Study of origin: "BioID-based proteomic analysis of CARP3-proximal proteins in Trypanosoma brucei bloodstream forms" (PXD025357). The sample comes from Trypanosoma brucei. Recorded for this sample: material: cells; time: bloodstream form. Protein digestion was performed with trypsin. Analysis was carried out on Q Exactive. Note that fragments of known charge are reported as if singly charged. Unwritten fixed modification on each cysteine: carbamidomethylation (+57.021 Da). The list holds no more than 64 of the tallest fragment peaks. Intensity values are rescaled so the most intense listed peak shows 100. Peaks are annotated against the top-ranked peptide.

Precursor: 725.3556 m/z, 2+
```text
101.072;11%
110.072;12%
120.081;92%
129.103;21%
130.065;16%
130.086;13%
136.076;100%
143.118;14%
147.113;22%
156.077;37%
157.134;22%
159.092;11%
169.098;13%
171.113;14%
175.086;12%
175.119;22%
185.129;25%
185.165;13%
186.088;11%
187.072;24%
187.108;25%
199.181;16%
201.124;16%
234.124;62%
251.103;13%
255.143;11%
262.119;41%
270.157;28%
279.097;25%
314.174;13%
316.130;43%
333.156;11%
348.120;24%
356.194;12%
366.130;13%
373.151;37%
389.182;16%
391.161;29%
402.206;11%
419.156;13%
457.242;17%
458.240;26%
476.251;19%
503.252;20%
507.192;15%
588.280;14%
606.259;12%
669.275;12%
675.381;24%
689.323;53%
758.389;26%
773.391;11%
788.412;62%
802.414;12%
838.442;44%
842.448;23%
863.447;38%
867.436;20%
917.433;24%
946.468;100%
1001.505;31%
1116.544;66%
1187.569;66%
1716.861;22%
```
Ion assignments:
156.077,y1 +H
255.143,y2 +V
356.194,y3 +T
457.242,y4 +T
588.280,y5 +M
758.389,y7 +GL
946.468,y9 +ST
187.072,b2 +EG
391.161,b4 +FG
316.130,b3-H2O
373.151,b4-H2O
262.119,internal GFG
110.072,immonium H
120.081,immonium F
Sequence: EGFGISTGLMTTVH
Certainty: 99%
Other possibilities: none in contention
Calculated monoisotopic mass: 1448.6970 Da
Error: -0.2 ppm
Intensity explained: 29%
Bond coverage: 9 of 13
Neutral mass: 1448.697 Da
Specificity: one end was not made by the enzyme
Residues the ladder does not order: E1-G2, F3-G4, S6-T7, G8-L9